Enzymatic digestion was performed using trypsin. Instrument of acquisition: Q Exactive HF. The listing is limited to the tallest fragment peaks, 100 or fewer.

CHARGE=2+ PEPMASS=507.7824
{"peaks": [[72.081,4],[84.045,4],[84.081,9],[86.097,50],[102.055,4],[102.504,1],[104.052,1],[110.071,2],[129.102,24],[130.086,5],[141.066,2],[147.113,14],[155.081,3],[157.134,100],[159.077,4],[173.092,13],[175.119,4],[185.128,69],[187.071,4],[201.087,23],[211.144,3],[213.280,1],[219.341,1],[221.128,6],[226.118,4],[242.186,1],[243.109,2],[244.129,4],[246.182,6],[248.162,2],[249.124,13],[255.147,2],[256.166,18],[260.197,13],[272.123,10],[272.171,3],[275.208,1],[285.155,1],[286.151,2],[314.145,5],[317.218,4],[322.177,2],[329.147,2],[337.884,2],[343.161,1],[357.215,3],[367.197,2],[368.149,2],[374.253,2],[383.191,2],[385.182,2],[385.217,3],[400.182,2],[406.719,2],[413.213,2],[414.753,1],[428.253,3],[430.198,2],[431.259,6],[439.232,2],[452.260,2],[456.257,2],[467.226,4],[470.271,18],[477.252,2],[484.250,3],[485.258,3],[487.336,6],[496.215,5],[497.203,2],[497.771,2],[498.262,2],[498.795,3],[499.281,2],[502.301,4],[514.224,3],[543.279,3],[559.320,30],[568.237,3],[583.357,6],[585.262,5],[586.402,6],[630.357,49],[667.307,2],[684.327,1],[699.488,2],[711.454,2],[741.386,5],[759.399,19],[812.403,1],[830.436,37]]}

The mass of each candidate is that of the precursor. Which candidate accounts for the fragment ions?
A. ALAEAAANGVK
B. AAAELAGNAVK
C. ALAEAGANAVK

Option C: ALAEAGANAVK. The matched b and y ions number 8 for A, 6 for B and 11 for C.

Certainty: secure
Explained peaks:
72.081,immonium V
84.045,immonium E-H2O
84.081,immonium K-NH3
86.097,immonium L/I
102.055,immonium E
129.102,y1-H2O+
130.086,y1-NH3+
147.113,y1+
157.134,a2+
173.092,int. AE-CO
185.128,b2+
201.087,int. AE
243.109,int. GAN
246.182,y2+
256.166,b3+
272.123,int. AEA
285.155,int. NAV
314.145,int. AGAN
317.218,y3+
329.147,int. AEAG
367.197,b4-H2O+
406.719,y9-H2O++
431.259,y4+
502.301,y5+
559.320,y6+
630.357,y7+
741.386,y8-H2O+
759.399,y8+
830.436,y9+